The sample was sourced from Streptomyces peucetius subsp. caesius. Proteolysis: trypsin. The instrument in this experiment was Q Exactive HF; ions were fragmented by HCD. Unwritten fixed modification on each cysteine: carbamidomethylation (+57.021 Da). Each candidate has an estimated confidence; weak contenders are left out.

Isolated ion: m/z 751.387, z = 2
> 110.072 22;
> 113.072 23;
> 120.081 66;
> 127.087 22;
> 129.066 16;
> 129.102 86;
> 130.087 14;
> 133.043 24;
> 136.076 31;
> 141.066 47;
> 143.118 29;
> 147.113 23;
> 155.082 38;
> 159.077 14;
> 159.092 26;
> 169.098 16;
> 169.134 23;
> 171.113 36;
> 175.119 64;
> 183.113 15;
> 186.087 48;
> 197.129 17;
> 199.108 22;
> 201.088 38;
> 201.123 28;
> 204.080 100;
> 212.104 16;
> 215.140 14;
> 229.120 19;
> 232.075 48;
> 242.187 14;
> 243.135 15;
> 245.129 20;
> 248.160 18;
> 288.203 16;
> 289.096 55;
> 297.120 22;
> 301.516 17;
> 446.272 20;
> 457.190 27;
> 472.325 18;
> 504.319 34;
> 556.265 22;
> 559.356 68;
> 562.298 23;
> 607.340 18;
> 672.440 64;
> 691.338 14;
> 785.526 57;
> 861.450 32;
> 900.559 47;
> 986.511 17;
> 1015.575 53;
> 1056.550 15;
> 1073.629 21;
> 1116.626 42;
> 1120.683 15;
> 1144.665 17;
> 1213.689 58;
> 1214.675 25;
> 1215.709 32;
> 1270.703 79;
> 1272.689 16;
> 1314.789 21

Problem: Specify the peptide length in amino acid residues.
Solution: 14 residues.

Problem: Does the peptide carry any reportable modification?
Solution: Nope.

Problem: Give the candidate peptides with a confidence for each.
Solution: CAGPTDDLLSALIR
How sure: 0.99

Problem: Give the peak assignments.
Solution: 127.087 [internal GP-CO], 129.066 [internal AG], 133.043 [a(1)], 141.066 [internal SA-H2O], 155.082 [internal GP], 159.077 [internal SA], 171.113 [internal PT-CO], 175.119 [y(1)], 183.113 [internal LS-H2O], 199.108 [internal PT], 201.123 [internal LS], 204.080 [a(2)], 229.120 [internal DL], 232.075 [b(2)], 288.203 [y(2)], 289.096 [b(3)], 472.325 [y(4)], 559.356 [y(5)], 607.340 [y(11)^2], 672.440 [y(6)], 785.526 [y(7)], 900.559 [y(8)], 1015.575 [y(9)], 1116.626 [y(10)], 1213.689 [y(11)], 1270.703 [y(12)]

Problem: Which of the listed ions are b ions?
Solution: b2 and b3.